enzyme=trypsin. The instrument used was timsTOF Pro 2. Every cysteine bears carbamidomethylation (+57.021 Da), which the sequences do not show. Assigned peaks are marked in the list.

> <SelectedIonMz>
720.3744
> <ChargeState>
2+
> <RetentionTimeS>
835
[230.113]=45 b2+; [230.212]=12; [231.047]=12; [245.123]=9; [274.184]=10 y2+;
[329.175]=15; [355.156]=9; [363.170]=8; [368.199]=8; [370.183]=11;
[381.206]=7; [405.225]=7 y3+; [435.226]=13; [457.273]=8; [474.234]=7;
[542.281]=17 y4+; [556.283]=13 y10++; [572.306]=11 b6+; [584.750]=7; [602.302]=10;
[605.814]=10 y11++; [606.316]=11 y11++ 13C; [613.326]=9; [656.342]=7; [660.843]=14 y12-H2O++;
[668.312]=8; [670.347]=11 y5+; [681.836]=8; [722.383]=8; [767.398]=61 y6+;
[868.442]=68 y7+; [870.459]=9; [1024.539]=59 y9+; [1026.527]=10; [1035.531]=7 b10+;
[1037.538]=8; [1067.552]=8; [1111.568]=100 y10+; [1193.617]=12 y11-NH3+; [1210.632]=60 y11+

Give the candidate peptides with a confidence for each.
* TQVSGVTPQHMVR - almost certain, 99%

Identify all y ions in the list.
y2, y3, y4, y5, y6, y7, y9, y10 and y11.

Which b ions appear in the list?
b2, b6 and b10.

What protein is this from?
Interferon-stimulated gene 20 kDa protein (Isg20, Q9JL16), residues 54 to 66.